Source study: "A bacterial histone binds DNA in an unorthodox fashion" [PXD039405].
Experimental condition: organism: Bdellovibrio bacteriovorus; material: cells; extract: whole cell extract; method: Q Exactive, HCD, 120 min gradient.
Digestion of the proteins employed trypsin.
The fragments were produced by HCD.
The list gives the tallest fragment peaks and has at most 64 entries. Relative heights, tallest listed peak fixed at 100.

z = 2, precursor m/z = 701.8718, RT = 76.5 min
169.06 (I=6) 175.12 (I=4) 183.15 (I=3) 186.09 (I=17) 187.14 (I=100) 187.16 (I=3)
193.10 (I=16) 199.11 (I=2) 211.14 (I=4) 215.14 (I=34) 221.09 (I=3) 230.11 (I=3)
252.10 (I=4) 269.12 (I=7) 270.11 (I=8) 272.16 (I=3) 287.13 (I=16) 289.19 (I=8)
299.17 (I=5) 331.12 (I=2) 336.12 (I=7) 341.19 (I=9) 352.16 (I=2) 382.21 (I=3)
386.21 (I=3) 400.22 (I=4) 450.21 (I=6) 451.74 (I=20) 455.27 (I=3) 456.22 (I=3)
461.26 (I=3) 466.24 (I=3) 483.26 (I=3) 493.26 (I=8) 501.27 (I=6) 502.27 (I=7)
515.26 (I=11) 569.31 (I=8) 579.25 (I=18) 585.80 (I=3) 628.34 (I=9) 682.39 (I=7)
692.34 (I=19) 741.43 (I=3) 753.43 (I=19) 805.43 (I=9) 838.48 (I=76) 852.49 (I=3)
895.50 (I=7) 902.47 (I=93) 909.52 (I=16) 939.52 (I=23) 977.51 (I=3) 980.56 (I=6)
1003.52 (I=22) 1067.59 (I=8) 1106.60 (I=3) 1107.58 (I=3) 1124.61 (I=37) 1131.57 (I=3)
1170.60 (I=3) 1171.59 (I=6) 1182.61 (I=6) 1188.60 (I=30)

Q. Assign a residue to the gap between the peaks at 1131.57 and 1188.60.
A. Observed 57.03, residue mass 57.02, matched to glycine (G).

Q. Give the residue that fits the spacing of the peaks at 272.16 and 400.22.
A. gap=128.06; residue=glutamine (Q); residue mass=128.06

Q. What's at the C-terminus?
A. R, that is, arginine.

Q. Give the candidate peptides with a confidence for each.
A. TIGQTPLIEM(+15.99)QR - very high

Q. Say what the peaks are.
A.
y1+	175.12
int. PL-CO	183.15
int. GQ	186.09
a2+	187.14
int. TP	199.11
int. PL	211.14
b2+	215.14
int. QT	230.11
int. GQT-H2O	269.12
b3+	272.16
int. GQT	287.13
int. IGQ	299.17
b4-H2O+	382.21
y3-CH4SO+	386.21
b4+	400.22
y3+	450.21
y7++	451.74
b5-H2O+	483.26
y8-H2O++	493.26
b5+	501.27
y8++	502.27
y4-CH4SO+	515.26
y4+	579.25
y10-H2O++	585.80
y5-CH4SO+	628.34
y5+	692.34
y6-CH4SO+	741.43
y6+	805.43
y7-CH4SO+	838.48
y7+	902.47
y8-CH4SO+	939.52
y8+	1003.52
y10-CH4SO+	1124.61
y9+	1131.57
y10-H2O+	1170.60
y10-NH3+	1171.59
y10+	1188.60

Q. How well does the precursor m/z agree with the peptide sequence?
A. The m/z should be 701.8716 in theory, so the error is +0.3 ppm.

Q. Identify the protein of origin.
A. cysteine synthase (AZI85_15935, A0A150WTT7, Bdellovibrio bacteriovorus), residues 10 to 21 (not unique: other genes encoding it, 2).